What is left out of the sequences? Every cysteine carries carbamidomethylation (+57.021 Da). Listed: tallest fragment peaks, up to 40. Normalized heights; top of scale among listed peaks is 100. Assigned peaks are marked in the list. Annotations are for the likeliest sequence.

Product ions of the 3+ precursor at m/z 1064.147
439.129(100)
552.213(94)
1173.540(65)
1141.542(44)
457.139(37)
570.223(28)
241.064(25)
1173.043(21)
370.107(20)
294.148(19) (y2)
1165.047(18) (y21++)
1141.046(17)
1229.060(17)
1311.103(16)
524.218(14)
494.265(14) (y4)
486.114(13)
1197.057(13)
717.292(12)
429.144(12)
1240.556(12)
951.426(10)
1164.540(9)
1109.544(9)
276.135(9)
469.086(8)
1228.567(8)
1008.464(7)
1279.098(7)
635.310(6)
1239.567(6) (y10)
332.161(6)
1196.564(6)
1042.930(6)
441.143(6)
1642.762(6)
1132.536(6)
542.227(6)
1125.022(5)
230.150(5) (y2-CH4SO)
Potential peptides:
1) CPESLFQPSFLGMESAGIHETTYNSIM[Oxidation]K 60%
Neutral mass: 3189.419 Da

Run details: Sample details: organism: Panopea generosa; material: gonad. enzyme=trypsin. Acquisition: HCD on Q Exactive.